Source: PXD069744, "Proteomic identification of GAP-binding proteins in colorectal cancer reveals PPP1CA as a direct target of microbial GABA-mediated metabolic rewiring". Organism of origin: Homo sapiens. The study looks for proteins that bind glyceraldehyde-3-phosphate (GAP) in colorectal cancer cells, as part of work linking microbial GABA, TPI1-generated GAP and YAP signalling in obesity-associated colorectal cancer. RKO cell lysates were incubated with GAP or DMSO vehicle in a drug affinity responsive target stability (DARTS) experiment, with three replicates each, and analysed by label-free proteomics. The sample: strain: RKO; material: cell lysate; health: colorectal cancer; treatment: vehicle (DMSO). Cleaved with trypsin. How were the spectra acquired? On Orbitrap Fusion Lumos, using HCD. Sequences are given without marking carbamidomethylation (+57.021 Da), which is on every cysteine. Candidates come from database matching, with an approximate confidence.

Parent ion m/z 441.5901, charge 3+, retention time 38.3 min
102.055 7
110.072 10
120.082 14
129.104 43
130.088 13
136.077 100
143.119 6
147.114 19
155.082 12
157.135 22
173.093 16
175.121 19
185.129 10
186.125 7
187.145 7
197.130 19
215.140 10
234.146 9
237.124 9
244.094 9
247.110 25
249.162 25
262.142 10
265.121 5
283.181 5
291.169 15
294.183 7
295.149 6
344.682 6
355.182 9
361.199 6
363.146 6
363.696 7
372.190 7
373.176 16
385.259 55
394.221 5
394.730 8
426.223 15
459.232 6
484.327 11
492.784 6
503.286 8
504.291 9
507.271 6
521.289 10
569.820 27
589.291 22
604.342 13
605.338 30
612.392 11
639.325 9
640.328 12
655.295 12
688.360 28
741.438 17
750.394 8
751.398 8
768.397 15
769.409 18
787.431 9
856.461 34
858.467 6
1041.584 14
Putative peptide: LAPGKDEQVPIR
Est. probability: 0.99
Molecular formula: C58H99N17O18
Precursor mass error: +9.9 ppm
Intensity explained: 31%
Bonds covered: 10 of 11
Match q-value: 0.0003
Neutral mass: 1321.748 Da
Marked peaks: immonium E 102.055 | a2 157.135 | y1 175.121 | b2 185.129 | PGK internal 283.181 | KDE internal 373.176 | y3 385.259 | y4 484.327 | y8 2+ 492.784 | y9 2+ 521.289 | y10 2+ 569.820 | y11 2+ 605.338 | y5 612.392 | y6 741.438 | y7 856.461 | y9 1041.584